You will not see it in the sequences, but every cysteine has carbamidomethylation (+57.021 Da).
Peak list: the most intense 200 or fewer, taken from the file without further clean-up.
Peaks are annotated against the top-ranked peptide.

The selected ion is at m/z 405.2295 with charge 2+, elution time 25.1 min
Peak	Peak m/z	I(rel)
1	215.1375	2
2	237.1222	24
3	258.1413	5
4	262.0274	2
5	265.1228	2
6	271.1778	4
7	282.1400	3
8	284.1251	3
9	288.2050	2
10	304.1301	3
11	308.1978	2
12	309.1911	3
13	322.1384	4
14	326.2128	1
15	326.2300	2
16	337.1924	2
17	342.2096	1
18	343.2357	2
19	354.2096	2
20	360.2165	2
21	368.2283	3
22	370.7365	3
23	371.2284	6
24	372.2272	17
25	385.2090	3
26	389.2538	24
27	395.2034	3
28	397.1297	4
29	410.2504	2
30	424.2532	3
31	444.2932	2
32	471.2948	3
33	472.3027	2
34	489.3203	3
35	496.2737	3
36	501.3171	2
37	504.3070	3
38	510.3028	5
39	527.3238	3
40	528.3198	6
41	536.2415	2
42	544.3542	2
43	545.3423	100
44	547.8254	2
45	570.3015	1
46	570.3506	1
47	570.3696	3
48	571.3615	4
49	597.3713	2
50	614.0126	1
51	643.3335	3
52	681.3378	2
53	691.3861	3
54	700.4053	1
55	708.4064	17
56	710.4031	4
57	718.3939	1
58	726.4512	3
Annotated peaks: {"288.2050": "y(2)", "389.2538": "y(3)", "545.3423": "y(5)", "708.4064": "y(6)", "265.1228": "b(2)", "322.1384": "b(3)", "271.1778": "y(2)-NH3", "372.2272": "y(3)-NH3", "471.2948": "y(4)-NH3", "527.3238": "y(5)-H2O", "528.3198": "y(5)-NH3", "691.3861": "y(6)-NH3", "304.1301": "b(3)-H2O", "237.1222": "a(2)", "371.2284": "internal GVTL"}
Peptide: TYGVTLR
Match probability: 99%
Mods: none; Molecular formula: C36H60N10O11; Error: +0.2 ppm; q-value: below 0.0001; Stretches of unproven order: L6-R7

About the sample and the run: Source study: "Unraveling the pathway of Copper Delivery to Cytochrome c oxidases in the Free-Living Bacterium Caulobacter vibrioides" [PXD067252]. Source organism: Caulobacter vibrioides NA1000. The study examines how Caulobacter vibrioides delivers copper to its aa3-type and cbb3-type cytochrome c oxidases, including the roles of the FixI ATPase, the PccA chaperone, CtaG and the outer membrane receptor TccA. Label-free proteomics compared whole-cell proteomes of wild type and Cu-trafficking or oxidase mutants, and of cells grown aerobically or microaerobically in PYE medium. Digested with trypsin. MS used: timsTOF Pro.